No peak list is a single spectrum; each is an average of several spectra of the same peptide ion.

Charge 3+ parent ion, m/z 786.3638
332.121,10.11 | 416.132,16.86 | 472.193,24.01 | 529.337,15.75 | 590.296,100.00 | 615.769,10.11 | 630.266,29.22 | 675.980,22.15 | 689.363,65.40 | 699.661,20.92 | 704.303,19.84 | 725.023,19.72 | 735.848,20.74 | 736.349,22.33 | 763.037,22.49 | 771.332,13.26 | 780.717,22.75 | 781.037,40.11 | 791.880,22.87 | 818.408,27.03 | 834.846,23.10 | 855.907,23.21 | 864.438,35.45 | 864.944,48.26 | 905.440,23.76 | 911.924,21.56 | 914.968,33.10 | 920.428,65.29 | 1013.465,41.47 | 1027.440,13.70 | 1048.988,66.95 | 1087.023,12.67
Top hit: EMAWEQLHSGPWSEVGTAWR
Confidence: 0.90
Modifications: none
Chemical formula: C106H149N29O31S
Calculated mass: 2356.0695 Da
Intensity explained: 54%
Residues the ladder does not order: E1-M2, L7-W12, G16-R20
Fragment matches:
332.121,10.11 (b3) | 416.132,16.86 (?) | 472.193,24.01 (?) | 529.337,15.75 (?) | 590.296,100.00 (y5) | 615.769,10.11 (?) | 630.266,29.22 (?) | 675.980,22.15 (y17+++) | 689.363,65.40 (y6) | 699.661,20.92 (y18+++) | 704.303,19.84 (?) | 725.023,19.72 (?) | 735.848,20.74 (?) | 736.349,22.33 (?) | 763.037,22.49 (?) | 771.332,13.26 (?) | 780.717,22.75 (?) | 781.037,40.11 (?) | 791.880,22.87 (y14++) | 818.408,27.03 (y7) | 834.846,23.10 (b14++) | 855.907,23.21 (y15++) | 864.438,35.45 (?) | 864.944,48.26 (?) | 905.440,23.76 (y8) | 911.924,21.56 (?) | 914.968,33.10 (?) | 920.428,65.29 (y16++) | 1013.465,41.47 (y17++) | 1027.440,13.70 (?) | 1048.988,66.95 (y18++) | 1087.023,12.67 (?)

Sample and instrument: Organism of origin: Zea mays. These are CID spectra.